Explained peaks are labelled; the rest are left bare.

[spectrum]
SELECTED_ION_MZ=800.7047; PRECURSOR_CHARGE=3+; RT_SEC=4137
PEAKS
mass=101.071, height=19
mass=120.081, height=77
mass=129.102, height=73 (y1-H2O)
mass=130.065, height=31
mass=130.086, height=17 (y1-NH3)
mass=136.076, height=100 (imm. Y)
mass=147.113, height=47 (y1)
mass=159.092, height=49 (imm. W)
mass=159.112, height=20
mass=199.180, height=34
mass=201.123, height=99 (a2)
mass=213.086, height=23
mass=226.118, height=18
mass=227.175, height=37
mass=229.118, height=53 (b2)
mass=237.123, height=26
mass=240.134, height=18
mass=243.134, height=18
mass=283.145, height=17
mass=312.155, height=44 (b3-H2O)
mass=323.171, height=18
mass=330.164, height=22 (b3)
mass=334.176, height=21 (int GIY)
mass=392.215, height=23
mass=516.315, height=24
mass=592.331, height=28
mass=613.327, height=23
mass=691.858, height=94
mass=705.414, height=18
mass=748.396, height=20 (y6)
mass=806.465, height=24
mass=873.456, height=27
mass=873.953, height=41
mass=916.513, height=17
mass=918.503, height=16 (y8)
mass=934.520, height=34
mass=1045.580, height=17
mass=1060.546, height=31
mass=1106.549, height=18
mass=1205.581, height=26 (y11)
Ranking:
1. DLTYGDWTSGVN(deam)GDGIYTHSLK: 85%
Formula: C106H154N26O38 | Protein: LP05054p (Dmel\CG3702, Q9VQX6) | Location: 128-149 | Residues the ladder does not order: D1-L2, Y4-V11, N12-D14, G15-I16, Y17-L21

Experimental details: The biological source of the sample is Drosophila melanogaster. The proteins underwent trypsin digestion. For these measurements the instrument was Q Exactive and fragmentation was done by HCD.